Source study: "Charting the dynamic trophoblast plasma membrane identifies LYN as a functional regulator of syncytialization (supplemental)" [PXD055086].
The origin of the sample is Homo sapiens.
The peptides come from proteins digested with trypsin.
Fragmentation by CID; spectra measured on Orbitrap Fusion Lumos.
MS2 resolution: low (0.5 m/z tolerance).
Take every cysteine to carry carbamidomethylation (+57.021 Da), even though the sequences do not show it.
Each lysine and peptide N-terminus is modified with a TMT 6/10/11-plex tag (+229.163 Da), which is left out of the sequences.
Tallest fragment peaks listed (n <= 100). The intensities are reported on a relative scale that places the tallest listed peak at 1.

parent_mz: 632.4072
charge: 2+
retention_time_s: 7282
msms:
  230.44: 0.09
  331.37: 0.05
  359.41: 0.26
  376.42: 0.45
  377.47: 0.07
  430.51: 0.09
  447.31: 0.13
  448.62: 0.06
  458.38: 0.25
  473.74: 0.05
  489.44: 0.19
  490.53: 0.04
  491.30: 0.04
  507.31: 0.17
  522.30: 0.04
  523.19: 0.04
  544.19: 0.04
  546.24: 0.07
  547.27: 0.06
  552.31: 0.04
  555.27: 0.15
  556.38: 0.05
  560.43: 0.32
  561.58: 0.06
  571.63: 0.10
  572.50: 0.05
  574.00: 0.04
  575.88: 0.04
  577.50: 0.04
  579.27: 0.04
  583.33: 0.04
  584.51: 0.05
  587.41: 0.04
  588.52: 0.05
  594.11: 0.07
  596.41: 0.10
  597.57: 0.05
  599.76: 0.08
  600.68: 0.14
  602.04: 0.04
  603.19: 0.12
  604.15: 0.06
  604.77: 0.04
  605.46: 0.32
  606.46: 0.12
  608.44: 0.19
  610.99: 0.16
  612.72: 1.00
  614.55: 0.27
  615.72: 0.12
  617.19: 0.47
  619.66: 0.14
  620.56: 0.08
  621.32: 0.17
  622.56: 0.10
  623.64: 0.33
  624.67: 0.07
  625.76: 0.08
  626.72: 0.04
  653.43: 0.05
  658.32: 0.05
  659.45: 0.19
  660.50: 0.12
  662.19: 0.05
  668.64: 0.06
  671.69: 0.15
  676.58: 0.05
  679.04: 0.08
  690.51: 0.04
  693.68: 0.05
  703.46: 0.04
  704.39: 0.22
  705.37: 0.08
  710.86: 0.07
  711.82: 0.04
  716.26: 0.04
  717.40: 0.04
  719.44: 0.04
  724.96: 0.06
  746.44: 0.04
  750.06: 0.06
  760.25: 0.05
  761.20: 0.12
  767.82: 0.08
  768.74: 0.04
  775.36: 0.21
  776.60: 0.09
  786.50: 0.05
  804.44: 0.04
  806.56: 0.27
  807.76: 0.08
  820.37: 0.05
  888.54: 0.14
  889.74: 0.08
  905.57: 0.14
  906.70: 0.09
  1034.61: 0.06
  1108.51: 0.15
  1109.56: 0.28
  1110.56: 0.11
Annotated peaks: y_1 +K at 376.42, y_2 +I at 489.44, y_3 +A at 560.43, y_4 +V at 659.45, y_5 +F at 806.56, y_6 +V at 905.57, b_2 +EV at 458.38, b_3 +F at 605.46, b_4 +V at 704.39, b_5 +A at 775.36, b_6 +I at 888.54, b_3-H2O at 587.41, a_1 at 331.37, a_2 at 430.51, a_3 at 577.50, b_1 or y_1-NH3 at 359.41, precursor-H2O++ at 623.64, y_1 iso1 at 377.47, y_2 iso1 at 490.53, y_3 iso1 at 561.58, b_3 iso1 at 606.46, b_4 iso1 at 705.37, y_5 iso1 at 807.76, y_6 iso1 at 906.70
Best candidate: EVFVAIK (very strong)
Calculated monoisotopic mass: 1262.8004 Da | Intensity explained: 36% | Cleavages seen: 6 of 6 | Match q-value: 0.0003 | Protein's organism: Homo sapiens | Order not fixed by the main ion series: none